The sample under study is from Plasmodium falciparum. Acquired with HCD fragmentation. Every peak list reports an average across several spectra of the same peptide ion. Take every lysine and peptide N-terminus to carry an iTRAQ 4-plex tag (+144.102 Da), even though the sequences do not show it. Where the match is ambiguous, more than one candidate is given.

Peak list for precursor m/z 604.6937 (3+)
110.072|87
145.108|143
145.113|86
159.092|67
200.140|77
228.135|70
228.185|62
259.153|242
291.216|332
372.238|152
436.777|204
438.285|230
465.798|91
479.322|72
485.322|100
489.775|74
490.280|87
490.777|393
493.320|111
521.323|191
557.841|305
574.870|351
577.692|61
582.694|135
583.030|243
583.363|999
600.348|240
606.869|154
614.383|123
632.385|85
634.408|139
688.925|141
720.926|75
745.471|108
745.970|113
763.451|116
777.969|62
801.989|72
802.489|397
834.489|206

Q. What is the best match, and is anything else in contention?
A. NILDKIELM(ox)FK
Match confidence: near certain, 99%

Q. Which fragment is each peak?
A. 145.108: cleaved tag, 259.153: b1+, 291.216: y1+, 372.238: b2+, 436.777: b5++, 438.285: y2+, 485.322: b3+, 493.320: b6++, 521.323: y3-CH4SO+, 557.841: b7++, 574.870: y7-CH4SO++, 583.363: p-CH4SO+++, 600.348: b4+, 606.869: y7++, 614.383: b8++, 634.408: y4-CH4SO+, 688.925: y9-CH4SO++, 720.926: y9++, 763.451: y5-CH4SO+

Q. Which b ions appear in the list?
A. b1, b2, b3, b4, b5, b6, b7 and b8.

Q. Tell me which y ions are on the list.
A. y1, y2, y7 and y9.

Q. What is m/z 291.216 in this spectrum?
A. m/z: 291.216 | Ion: y1+ | Description: the last residue (K), charge 1+